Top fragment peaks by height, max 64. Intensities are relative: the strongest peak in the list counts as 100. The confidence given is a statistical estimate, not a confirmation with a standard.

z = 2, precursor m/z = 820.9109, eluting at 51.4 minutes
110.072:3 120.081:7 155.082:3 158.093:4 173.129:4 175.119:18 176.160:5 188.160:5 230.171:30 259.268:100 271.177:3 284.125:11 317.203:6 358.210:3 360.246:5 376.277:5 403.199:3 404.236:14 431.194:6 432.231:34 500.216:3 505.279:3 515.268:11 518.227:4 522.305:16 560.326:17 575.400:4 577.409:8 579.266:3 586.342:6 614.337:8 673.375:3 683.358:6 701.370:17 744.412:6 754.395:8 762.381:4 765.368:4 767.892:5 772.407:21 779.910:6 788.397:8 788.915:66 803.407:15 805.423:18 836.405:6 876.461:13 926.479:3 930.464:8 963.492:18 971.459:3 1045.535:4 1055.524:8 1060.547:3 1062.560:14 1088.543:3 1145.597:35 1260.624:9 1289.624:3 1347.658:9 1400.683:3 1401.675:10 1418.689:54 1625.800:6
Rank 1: (tmt)-SDM(ox)VSAPGEFSIR
Confidence: 0.99
Formula: C67[13C]4H114N17[15N]O24S; Monoisotopic mass: 1639.8079 Da; Precursor error: -0.4 ppm; Backbone bonds with an ion: 8 of 12; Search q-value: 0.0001; From protein: Transcription-repair-coupling factor (mfd, P37474); Position in protein: 165-177; Protein's organism: Bacillus subtilis; Measured neutral mass: 1639.807 Da
Peak annotations:
* 120.081 = Imm-F
* 158.093 = y1-NH3
* 175.119 = y1
* 230.171 = intact tag
* 271.177 = y2-NH3
* 284.125 = internal-PGE
* 317.203 = b1
* 358.210 = y3-NH3
* 404.236 = a2
* 431.194 = internal-PGEF
* 432.231 = b2
* 505.279 = y4-NH3
* 515.268 = b3-CH4SO
* 518.227 = internal-PGEFS
* 522.305 = y4
* 579.266 = b3
* 614.337 = b4-CH4SO
* 701.370 = b5-CH4SO
* 765.368 = b5
* 772.407 = b6-CH4SO
* 788.397 = y7-NH3
* 788.915 = precursor-CH4SO++
* 805.423 = y7
* 836.405 = b6
* 876.461 = y8
* 926.479 = b8-CH4SO
* 963.492 = y9
* 1045.535 = y10-NH3
* 1055.524 = b9-CH4SO
* 1062.560 = y10
* 1145.597 = y11-CH4SO
* 1260.624 = y12-CH4SO
* 1289.624 = b11-CH4SO

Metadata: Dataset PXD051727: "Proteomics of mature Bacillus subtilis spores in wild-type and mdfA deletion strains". The biological material was derived from Bacillus subtilis PY79. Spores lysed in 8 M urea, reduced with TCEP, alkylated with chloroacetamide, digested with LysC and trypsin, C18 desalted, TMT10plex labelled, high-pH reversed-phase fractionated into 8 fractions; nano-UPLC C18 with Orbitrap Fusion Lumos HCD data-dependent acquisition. Sample details: strain: PY79; material: mature spores; extract: high pH reversed-phase peptide fraction; fraction: 3. Digestion protease: trypsin.